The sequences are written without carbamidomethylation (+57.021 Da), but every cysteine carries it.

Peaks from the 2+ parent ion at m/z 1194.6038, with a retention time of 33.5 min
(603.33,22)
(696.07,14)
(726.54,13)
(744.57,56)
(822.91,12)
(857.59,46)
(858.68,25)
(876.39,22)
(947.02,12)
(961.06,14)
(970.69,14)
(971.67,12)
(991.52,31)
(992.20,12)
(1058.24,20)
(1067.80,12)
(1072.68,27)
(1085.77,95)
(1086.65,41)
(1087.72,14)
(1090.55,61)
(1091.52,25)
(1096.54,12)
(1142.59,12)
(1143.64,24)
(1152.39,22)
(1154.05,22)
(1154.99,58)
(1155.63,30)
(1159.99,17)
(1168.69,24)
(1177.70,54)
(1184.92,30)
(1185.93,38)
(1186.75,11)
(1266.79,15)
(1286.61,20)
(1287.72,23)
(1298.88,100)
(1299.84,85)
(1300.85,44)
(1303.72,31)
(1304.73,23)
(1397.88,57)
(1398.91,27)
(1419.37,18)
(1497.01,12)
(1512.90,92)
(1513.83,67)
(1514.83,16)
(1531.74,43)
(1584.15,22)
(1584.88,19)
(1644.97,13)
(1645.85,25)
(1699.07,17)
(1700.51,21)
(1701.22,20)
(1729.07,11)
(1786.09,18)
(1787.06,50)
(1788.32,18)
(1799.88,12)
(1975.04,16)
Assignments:
b5	603.33
y7-18	726.54
y7	744.57
y8	857.59
y8 isotope	858.68
b8	876.39
y9	970.69
b9	991.52
y20^2	1058.24
y10-18	1067.80
b10-18	1072.68
y10	1085.77
y10 isotope	1086.65
b10	1090.55
b10 isotope	1091.52
y11	1184.92
prec-18^2	1185.93
b12-17	1286.61
y12	1298.88
y12 isotope	1299.84
b12	1303.72
b12 isotope	1304.73
y13	1397.88
y13 isotope	1398.91
y14	1512.90
y14 isotope	1513.83
b14	1531.74
b15	1644.97
y16	1699.07
y17	1786.09
b18	1975.04
Assignment: CLSELSDADVNVDIITQTAPVK, 99%
Precursor mass error: +1.7 ppm | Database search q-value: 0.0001 | Source protein: aspartate kinase (B2M23_10335, A0AAC9QUH3) | Residues: 38-59 | Taxon: Eubacterium limosum | Precursor neutral mass: 2387.193 Da | Order taken from the database: C1-L2, S3-L5, D7-A8, T16-T18, A19-K22

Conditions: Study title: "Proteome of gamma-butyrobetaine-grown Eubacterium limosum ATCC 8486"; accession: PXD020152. Sample from Eubacterium limosum. Conditions of this sample: strain: ATCC 8486; genome: CP019962.1; material: cells; treatment: gamma-butyrobetaine as growth substrate; dose: 50 mM; medium: defined anaerobic low salt medium. The proteins had been digested by trypsin. Note that the instrument was Orbitrap Fusion. MS2 resolution: low (0.5 m/z tolerance).